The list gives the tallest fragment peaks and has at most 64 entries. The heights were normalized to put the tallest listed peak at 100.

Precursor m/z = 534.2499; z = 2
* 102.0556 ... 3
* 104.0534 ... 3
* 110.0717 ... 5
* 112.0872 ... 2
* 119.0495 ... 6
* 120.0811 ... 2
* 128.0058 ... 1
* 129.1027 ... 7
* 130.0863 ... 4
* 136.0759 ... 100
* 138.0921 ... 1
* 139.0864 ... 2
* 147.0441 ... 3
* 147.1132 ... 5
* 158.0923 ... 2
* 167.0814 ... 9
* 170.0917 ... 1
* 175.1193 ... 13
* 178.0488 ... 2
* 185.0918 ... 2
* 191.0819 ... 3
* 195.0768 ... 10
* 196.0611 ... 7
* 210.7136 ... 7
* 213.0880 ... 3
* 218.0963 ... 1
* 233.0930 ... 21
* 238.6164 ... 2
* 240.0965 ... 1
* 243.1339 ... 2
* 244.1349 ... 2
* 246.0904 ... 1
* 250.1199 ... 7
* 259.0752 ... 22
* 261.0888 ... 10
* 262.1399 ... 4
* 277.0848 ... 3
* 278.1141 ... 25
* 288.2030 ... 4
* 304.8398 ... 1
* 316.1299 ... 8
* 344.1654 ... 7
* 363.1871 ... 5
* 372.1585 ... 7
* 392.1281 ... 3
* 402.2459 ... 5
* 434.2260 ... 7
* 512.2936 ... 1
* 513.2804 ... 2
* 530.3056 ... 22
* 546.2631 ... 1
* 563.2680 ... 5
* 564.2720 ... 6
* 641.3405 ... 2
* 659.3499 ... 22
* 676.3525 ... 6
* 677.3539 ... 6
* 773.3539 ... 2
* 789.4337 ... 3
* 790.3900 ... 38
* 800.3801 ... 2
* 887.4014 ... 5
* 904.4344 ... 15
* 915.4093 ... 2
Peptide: YNMEQNLR
Confidence in the match: 0.99
Modified residues: none
Molecular formula: C44H70N14O15S
Theoretical neutral mass: 1066.4866 Da
Error: -1.2 ppm
Protein match: Heptaprenyl diphosphate synthase component 2 (hepT, P31114)
Protein's organism: Bacillus subtilis
Observed mass: 1066.485 Da
Explained peaks: immonium Y = 136.08; y6 = 790.39; b2 = 278.11; y5 = 659.35; y4 = 530.31; y7 = 904.43; y1 = 175.12; b2-NH3 = 261.09; a2 = 250.12; y7-NH3 = 887.40; y3 = 402.25; y2 = 288.20; immonium E = 102.06; b3-NH3 = 392.13; immonium M = 104.05; y5-H2O = 641.34; y1-NH3 = 158.09; y4-NH3 = 513.28; immonium R-NH3 = 112.09; internal NM-CO = 218.10; internal NM = 246.09; y4-H2O = 512.29

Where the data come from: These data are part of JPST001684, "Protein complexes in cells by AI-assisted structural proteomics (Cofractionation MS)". Sample species: Bacillus subtilis subsp. subtilis str. 168. Conditions of this sample: strain: 168. Digestion was done with trypsin. MS/MS acquired on Q Exactive.